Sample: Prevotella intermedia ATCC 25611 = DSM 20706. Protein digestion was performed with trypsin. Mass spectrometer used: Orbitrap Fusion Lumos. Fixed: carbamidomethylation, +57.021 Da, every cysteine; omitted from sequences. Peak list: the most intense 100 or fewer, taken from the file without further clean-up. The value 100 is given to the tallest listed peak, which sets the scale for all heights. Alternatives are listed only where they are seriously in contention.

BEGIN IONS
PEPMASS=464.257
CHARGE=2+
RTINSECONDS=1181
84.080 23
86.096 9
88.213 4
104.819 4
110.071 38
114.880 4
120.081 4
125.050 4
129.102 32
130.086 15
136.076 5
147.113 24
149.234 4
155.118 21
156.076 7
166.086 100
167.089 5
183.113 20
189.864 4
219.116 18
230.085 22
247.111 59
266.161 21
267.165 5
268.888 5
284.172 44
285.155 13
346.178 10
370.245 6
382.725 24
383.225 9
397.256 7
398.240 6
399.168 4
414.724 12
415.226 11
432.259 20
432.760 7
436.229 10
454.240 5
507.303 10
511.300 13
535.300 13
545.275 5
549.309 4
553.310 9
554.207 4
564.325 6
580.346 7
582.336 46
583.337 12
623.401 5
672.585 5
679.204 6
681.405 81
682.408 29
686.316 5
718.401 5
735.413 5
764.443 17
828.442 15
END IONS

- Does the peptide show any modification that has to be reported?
  Yes - oxidation on M2.

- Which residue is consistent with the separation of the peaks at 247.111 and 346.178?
  Gap: 99.067 | Match: valine (V) | Residue mass: 99.068

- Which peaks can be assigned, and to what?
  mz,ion
147.11,y1 +K
284.17,y2 +H
397.26,y3 +I
511.30,y4 +N
582.34,y5 +A
681.41,y6 +V
828.44,y7 +M(ox)
414.72,y7^2+
247.11,b2 +VM(ox)
346.18,b3 +V
129.10,y1-H2O
130.09,y1-NH3
266.16,y2-H2O
764.44,y7-CH4SO
382.73,y7-CH4SO^2+
183.11,b2-CH4SO
580.35,b6-CH4SO
219.12,a2
432.26,p-CH4SO^2+
285.16,int. VAN
398.24,int. VANI
436.23,int. ANIH
84.08,Imm-K-NH3
86.10,Imm-L/I
110.07,Imm-H
267.17,y2-H2O isotope
383.23,y7-CH4SO^2+ isotope
415.23,y7^2+ isotope
432.76,p-CH4SO^2+ isotope
583.34,y5 isotope
682.41,y6 isotope

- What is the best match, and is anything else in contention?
  1. VM(ox)VANIHK	99%

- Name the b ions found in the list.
  b2 and b3.

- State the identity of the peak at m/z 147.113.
  Peak at m/z 147.113, assigned y1: the last residue (K), charge 1+.

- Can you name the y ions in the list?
  y1, y2, y3, y4, y5, y6 and y7.

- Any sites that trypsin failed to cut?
  No, none.